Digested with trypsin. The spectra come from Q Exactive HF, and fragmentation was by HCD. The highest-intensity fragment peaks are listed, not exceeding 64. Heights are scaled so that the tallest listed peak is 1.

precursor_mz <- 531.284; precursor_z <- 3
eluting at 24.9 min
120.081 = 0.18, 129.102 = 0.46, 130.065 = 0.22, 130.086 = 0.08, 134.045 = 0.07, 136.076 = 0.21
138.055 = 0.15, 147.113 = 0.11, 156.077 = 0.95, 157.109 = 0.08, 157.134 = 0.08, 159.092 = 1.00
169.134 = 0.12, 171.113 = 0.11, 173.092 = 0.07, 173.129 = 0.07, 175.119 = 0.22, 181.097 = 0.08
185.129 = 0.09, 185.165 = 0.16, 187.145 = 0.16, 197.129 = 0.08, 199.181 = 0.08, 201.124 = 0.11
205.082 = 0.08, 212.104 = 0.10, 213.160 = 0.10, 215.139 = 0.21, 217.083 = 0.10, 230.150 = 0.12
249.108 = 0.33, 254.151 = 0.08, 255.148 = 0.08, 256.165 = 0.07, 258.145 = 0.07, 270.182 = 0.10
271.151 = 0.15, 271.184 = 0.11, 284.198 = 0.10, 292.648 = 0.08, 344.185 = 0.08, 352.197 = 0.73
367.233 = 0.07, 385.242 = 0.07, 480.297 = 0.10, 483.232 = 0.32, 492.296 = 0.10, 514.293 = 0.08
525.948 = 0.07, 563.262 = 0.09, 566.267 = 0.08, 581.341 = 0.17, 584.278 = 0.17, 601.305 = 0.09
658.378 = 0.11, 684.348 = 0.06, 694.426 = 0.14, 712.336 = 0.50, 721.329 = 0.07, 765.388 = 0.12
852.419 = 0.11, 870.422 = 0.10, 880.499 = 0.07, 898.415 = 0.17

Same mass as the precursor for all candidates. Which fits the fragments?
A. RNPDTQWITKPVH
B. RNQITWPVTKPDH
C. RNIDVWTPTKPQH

Answer A: RNPDTQWITKPVH. Tally of matched b and y ions: 13 for A, 2 for B and 3 for C.

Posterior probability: 0.99
Peak annotations:
156.077 → y1
159.092 → immonium W
169.134 → internal PV-CO
187.145 → internal IT-CO
197.129 → internal PV
212.104 → internal NP
215.139 → internal IT
217.083 → internal DT
230.150 → internal TK
255.148 → y2
271.151 → b2
292.648 → b5++
352.197 → y3
480.297 → y4
483.232 → b4
566.267 → b5-H2O
581.341 → y5
584.278 → b5
694.426 → y6
712.336 → b6
870.422 → a7
880.499 → y7
898.415 → b7